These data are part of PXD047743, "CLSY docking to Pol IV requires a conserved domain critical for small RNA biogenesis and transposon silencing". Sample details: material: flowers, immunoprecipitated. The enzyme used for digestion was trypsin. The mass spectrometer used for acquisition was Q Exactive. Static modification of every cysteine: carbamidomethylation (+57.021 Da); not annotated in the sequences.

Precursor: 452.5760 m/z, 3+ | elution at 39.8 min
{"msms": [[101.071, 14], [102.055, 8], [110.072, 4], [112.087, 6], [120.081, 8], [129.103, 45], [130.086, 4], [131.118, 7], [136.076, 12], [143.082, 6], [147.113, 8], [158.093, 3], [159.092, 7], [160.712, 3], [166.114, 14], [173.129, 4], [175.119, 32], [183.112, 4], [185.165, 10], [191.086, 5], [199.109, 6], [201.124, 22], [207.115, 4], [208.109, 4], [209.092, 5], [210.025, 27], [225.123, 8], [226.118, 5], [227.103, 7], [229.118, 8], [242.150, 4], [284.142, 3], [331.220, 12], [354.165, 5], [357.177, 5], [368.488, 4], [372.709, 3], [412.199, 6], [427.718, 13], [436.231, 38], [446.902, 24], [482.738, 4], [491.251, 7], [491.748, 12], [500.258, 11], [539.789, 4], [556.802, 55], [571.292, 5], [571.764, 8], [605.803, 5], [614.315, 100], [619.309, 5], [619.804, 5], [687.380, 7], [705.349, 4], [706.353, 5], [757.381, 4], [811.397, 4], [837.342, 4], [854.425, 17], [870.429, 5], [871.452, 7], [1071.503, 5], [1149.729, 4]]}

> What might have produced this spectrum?
KDIQPWQERR (99%)

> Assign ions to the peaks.
y1 at 175.119; y2 at 331.220; y2^2 at 166.114; y6 at 871.452; y6^2 at 436.231; y7^2 at 500.258; y8^2 at 556.802; y9^2 at 614.315; y1-17 at 158.093; y4-17 at 571.292; y5-17 at 757.381; y6-17 at 854.425; y6-17^2 at 427.718; y7-18^2 at 491.251; y7-17^2 at 491.748; y9-17^2 at 605.803; b2-18 at 226.118; b2-17 at 227.103; prec-17^3 at 446.902; int DI-28 at 201.124; int DI at 229.118; int IQ at 242.150; int PW at 284.142; int DIQ at 357.177; int QPW at 412.199; imm(Q) at 101.071; imm(E) at 102.055; imm(R-17) at 112.087; imm(W) at 159.092

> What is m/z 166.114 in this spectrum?
The annotation at m/z 166.114 is y2^2, which stands for the last 2 residues (RR), charge 2+.